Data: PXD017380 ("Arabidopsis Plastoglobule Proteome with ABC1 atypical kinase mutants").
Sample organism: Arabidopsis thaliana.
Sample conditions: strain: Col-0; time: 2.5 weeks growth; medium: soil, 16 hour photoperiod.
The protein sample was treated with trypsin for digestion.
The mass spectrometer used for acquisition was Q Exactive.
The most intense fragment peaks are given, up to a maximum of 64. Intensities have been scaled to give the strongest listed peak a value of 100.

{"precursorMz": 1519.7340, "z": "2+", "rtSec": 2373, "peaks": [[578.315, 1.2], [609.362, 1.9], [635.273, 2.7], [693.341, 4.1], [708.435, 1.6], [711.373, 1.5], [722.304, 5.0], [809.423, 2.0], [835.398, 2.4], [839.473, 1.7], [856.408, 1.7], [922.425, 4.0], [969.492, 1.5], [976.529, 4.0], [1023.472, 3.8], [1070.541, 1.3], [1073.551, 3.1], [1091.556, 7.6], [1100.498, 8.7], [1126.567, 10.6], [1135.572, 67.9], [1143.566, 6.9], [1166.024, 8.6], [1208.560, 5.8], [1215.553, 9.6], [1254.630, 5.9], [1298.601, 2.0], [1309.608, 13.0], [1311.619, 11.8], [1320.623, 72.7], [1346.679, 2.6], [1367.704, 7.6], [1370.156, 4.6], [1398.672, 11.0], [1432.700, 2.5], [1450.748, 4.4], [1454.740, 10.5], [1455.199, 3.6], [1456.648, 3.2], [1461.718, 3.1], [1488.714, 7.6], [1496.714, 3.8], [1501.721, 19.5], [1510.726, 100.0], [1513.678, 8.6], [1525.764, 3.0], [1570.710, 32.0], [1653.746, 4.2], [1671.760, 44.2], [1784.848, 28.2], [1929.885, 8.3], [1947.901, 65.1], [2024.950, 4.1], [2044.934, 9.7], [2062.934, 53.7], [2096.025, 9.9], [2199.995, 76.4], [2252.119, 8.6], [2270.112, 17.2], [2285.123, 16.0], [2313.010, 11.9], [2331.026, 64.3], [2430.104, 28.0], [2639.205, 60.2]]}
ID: ELGVPIVMHDYLTGGFTANTSLSHYC[Carbamidomethyl]R
Posterior probability: 0.99
Modified residues: carbamidomethylation on C26; Mass error: +3.6 ppm; Matched intensity: 74%; Bonds covered: 21 of 26; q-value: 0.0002; Source protein: Ribulose bisphosphate carboxylase large chain (rbcL, O03042); Residues whose order the peaks leave open: P5-I6, A18-N19, H24-R27
Fragment ions: 578.315 [internal-PIVMH], 609.362 [b6+], 635.273 [y4+], 693.341 [internal-PIVMHD], 708.435 [b7+], 722.304 [y5+], 835.398 [y6+], 839.473 [b8+], 922.425 [y7+], 976.529 [b9+], 1023.472 [y8+], 1073.551 [b10-H2O+], 1091.556 [b10+], 1100.498 [y19++], 1166.024 [y20++], 1208.560 [y10+], 1215.553 [y21++], 1254.630 [b11+], 1309.608 [y11+], 1311.619 [y23-H2O++], 1320.623 [y23++], 1367.704 [b12+], 1370.156 [y24++], 1398.672 [y25++], 1450.748 [b13-H2O+], 1455.199 [y26++], 1456.648 [y12+], 1510.726 [parent-H2O++], 1513.678 [y13+], 1525.764 [b14+], 1570.710 [y14+], 1653.746 [y15-H2O+], 1671.760 [y15+], 1784.848 [y16+], 1929.885 [y17-H2O+], 1947.901 [y17+], 2044.934 [y18-H2O+], 2062.934 [y18+], 2199.995 [y19+], 2313.010 [y20-H2O+], 2331.026 [y20+], 2430.104 [y21+]